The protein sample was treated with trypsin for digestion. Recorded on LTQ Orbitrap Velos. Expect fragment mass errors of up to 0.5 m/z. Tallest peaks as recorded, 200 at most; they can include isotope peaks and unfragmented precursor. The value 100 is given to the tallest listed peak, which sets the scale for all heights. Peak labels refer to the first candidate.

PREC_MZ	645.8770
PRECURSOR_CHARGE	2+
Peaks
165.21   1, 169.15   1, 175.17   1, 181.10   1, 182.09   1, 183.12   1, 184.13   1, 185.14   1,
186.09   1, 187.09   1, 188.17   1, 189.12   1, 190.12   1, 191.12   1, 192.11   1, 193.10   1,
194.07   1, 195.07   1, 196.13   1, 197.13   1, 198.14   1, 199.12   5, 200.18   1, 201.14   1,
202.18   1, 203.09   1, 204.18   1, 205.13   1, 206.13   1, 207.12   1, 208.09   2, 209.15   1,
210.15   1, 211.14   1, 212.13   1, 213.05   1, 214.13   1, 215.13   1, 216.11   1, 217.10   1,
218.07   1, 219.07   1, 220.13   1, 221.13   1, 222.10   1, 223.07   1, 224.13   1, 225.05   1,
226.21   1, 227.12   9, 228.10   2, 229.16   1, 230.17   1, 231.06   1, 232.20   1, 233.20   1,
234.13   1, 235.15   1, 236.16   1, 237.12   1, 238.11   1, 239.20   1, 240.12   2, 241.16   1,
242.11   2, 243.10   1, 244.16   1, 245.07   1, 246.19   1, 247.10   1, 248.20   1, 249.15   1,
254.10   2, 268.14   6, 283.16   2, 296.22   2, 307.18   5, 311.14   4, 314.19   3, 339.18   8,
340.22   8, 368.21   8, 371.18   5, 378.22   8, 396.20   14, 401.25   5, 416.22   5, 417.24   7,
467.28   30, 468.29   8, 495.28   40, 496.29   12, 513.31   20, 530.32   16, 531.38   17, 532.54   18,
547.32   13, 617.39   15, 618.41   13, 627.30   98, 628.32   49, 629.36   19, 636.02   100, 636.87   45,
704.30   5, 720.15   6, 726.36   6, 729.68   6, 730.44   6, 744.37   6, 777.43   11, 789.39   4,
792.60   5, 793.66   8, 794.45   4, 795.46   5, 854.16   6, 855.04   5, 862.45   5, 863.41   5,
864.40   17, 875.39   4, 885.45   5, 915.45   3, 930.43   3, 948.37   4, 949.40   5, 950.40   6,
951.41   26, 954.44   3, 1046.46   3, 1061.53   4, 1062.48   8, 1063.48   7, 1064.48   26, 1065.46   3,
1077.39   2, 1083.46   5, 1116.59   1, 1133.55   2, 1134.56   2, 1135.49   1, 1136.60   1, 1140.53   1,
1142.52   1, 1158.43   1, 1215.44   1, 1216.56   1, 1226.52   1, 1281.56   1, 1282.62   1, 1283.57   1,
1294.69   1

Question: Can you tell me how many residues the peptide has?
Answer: 12 residues.

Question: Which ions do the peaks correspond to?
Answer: a2 (199.12); b2 (227.12); b3 (340.22); y9-H2O 2+ (467.28); y5-NH3 (530.32); y5 (547.32); b7-H2O (726.36); b7 (744.37); y7 (777.43); y8 (864.40); y9 (951.41); b9 (954.44); y10-H2O (1046.46); y10 (1064.48); b10 (1083.46)

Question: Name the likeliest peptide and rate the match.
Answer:
1. LLLSSETPIEGK(+4.03) (confidence 99%)

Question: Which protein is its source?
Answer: Adipocyte plasma membrane-associated protein (APMAP, Q9HDC9), residues 184 to 195.

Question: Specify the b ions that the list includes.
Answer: b2, b3, b7, b9 and b10.